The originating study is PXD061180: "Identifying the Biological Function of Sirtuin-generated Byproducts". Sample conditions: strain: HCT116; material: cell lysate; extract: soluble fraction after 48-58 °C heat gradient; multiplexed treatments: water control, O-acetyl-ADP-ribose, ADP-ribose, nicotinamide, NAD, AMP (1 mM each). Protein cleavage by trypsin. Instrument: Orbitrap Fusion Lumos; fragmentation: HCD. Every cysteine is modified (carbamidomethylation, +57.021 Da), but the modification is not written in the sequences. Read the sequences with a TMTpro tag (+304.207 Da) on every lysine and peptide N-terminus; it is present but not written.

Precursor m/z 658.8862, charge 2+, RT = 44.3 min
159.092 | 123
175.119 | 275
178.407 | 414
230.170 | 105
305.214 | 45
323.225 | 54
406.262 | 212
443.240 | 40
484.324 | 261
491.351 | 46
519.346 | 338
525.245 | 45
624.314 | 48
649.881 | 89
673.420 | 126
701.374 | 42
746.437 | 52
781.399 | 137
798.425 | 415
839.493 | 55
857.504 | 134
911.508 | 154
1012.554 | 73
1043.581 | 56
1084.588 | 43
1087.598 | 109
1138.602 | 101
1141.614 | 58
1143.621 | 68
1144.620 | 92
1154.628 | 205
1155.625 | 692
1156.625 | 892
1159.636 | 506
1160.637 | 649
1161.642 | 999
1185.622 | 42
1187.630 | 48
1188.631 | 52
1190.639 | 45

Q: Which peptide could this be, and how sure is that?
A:
1. TLPGPSWVR [almost certain]

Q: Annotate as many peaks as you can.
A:
* 798.43 = y7
* 519.35 = b2
* 175.12 = y1
* 406.26 = b1
* 911.51 = y8
* 781.40 = y7-NH3
* 857.50 = b6
* 673.42 = b4
* 159.09 = Imm-W
* 649.88 = p-H2O 2+
* 1043.58 = b7
* 839.49 = b6-H2O
* 624.31 = PGPSWV internal
* 491.35 = a2
* 305.21 = cleaved tag
* 525.25 = PGPSW internal
* 701.37 = y6
* 443.24 = y3-NH3

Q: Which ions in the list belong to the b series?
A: b1, b2, b4, b6 and b7.

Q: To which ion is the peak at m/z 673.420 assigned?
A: The ion b4 gives the peak at m/z 673.420; it corresponds to the first 4 residues (TLPG), charge 1+.

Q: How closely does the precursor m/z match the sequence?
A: Calculation gives m/z 658.8859, hence an error of +0.4 ppm.